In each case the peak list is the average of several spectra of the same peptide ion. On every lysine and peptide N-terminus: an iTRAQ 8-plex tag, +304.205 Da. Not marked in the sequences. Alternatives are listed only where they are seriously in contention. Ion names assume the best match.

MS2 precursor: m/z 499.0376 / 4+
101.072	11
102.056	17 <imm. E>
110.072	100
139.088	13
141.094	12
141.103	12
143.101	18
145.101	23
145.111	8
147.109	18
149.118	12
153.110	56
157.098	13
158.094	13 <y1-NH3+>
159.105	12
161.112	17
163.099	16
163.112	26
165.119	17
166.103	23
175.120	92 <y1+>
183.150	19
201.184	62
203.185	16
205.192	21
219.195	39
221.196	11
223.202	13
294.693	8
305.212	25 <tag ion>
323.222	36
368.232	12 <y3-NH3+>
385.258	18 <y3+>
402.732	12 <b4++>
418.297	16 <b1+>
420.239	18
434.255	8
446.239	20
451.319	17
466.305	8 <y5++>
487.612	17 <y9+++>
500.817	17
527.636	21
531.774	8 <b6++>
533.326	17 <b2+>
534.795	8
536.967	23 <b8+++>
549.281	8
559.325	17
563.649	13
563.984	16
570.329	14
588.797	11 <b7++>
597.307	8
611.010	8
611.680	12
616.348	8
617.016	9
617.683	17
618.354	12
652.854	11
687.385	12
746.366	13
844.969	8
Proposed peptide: IDRDEENKPIR
How sure: 0.99
Modifications: only the fixed ones
Molecular formula: C71[13C]14H145N25[15N]2O27
Backbone bonds with an ion: 7 of 10
Order not fixed by the main ion series: R3-D4, P9-I10

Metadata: Material from Escherichia coli was analysed. The method of fragmentation was HCD.